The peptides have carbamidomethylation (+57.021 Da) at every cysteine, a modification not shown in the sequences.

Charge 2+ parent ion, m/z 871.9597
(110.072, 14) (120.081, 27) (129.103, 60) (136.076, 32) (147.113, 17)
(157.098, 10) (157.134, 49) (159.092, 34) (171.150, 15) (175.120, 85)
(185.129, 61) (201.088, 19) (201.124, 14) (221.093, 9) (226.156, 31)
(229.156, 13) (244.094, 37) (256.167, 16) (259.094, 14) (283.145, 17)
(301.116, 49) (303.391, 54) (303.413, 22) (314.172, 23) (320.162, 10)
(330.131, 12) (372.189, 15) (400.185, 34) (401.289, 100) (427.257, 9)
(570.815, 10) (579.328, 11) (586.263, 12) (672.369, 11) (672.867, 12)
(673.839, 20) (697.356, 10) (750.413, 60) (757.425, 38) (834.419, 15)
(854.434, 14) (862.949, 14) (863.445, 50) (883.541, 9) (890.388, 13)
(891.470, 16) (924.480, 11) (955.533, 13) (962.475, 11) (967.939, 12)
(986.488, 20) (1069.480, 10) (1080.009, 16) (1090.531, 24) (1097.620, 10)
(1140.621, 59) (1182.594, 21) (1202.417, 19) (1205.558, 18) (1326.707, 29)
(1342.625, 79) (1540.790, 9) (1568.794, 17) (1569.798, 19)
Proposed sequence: NEGVWPFRPGSDILR (0.99)
Modified residues: none | Formula: C79H119N23O22 | Calculated mass: 1741.8900 Da | Mass error: +8.5 ppm | Backbone bonds with an ion: 7 of 14 | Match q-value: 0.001 | Protein match: Probable cytochrome P450 12a5, mitochondrial (Cyp12a5, Q9VE01) | Location: 115-129 | Precursor neutral mass: 1741.905 Da
Labelled peaks: Imm-F at 120.081, int. GV-CO at 129.103, int. GV at 157.098, Imm-W at 159.092, y1 at 175.120, b2 at 244.094, b3 at 301.116, a4 at 372.189, b4 at 400.185, y3 at 401.289, y10-NH3 2+ at 570.815, y10 2+ at 579.328, b5 at 586.263, y11 2+ at 672.369, y11 2+ isotope at 672.867, y13 2+ at 750.413, y7 at 757.425, precursor-H2O 2+ at 862.949, precursor-NH3 2+ at 863.445, b8 at 986.488, y10-NH3 at 1140.621, y11-NH3 at 1326.707, b12 at 1342.625, a14 at 1540.790, b14 at 1568.794, b14 isotope at 1569.798

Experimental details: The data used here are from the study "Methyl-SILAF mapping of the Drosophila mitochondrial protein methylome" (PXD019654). Sample from Drosophila melanogaster. Larvae grown on holidic food with light or isotope-labelled serine; total larval proteins reduced, alkylated, trypsin-digested, desalted on C18; LC-MS/MS on Q Exactive HF. Peptides were produced with trypsin as the protease. Fragmentation was done with HCD.